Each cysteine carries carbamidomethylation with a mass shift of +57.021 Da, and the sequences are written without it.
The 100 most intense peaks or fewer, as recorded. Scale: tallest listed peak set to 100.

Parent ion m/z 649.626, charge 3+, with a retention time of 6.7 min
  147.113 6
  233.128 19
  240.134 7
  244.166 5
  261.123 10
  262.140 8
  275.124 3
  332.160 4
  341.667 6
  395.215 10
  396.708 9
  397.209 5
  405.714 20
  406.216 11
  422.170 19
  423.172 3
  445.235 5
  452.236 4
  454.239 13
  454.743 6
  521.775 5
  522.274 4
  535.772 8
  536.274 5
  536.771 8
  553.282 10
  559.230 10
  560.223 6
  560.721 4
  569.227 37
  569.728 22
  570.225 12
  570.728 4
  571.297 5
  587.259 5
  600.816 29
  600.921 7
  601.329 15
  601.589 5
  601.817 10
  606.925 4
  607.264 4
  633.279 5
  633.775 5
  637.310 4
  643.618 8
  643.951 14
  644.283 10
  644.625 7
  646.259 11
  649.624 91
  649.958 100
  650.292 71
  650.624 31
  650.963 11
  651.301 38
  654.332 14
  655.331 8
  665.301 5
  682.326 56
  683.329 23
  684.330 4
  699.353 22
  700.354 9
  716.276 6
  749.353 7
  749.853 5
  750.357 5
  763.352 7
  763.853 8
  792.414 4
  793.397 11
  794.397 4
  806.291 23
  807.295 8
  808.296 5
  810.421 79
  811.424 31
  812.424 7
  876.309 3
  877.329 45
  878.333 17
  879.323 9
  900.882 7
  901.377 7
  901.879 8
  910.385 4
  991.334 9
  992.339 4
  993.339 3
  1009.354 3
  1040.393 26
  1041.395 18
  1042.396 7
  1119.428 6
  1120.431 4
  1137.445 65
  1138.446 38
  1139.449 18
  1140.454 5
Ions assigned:
147.113,y1
262.140,y2
422.170,y3
559.230,y4
646.259,y5
806.291,y6
877.329,y7
1040.393,y8
1137.445,y9
569.227,y9^2+
633.279,y10^2+
395.215,b3
553.282,b5
682.326,b6
341.667,b6^2+
810.421,b7
405.714,b7^2+
454.239,b8^2+
535.772,b9^2+
763.352,b13^2+
900.882,b15^2+
1119.428,y9-H2O
560.223,y9-H2O^2+
665.301,b6-NH3
792.414,b7-H2O
793.397,b7-NH3
396.708,b7-H2O^2+
445.235,b8-H2O^2+
654.332,a6
643.618,p-H2O^3+
643.951,p-NH3^3+
649.624,p^3+
233.128,int. PY-CO
261.123,int. PY
332.160,int. PYA
397.209,b7-H2O^2+ isotope
406.216,b7^2+ isotope
423.172,y3 isotope
454.743,b8^2+ isotope
536.274,b9^2+ isotope
560.721,y9-H2O^2+ isotope
569.728,y9^2+ isotope
570.225,y9^2+ 2nd isotope
570.728,y9^2+ 3rd isotope
633.775,y10^2+ isotope
644.283,p-NH3^3+ isotope
649.958,p^3+ isotope
650.292,p^3+ 2nd isotope
650.624,p^3+ 3rd isotope
655.331,a6 isotope
683.329,b6 isotope
684.330,b6 2nd isotope
763.853,b13^2+ isotope
794.397,b7-NH3 isotope
807.295,y6 isotope
808.296,y6 2nd isotope
811.424,b7 isotope
812.424,b7 2nd isotope
878.333,y7 isotope
901.377,b15^2+ isotope
901.879,b15^2+ 2nd isotope
1041.395,y8 isotope
1042.396,y8 2nd isotope
1120.431,y9-H2O isotope
1138.446,y9 isotope
1139.449,y9 2nd isotope
1140.454,y9 3rd isotope
What it could be:
#1 RTHTGEKPYACSHCDK (very strong)
Calculated mass: 1945.8523 Da | Bond coverage: 12 of 15 | Source protein: Transcriptional repressor CTCF (CTCF, P49711) | Organism: Homo sapiens | Measured neutral mass: 1945.856 Da | Order not shown by the fragments: R1-H3, T4-G5

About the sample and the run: The origin of the sample is Homo sapiens. Digestion was done with trypsin. The technique used to fragment the peptides was HCD.